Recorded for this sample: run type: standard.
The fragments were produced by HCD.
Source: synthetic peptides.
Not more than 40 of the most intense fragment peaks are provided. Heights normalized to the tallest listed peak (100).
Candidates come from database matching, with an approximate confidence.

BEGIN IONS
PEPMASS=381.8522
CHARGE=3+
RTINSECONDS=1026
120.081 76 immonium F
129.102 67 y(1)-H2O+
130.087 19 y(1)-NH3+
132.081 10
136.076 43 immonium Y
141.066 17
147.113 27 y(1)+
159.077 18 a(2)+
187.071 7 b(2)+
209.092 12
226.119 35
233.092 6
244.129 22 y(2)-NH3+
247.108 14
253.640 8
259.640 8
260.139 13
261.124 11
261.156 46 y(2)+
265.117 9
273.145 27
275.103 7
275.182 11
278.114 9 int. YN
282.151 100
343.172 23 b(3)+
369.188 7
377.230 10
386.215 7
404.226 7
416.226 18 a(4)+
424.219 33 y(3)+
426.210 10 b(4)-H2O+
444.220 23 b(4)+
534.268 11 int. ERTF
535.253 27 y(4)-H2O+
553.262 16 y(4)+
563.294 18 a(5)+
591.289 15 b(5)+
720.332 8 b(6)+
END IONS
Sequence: GERTFEYNK
Assignment confidence: very strong
Close rivals: none
Mods: none; Elemental formula: C50H74N14O17; Mass error: -0.8 ppm; Explained intensity: 63%; Bond coverage: 7 of 8; Neutral mass: 1142.535 Da; Order not fixed by the main ion series: G1-E2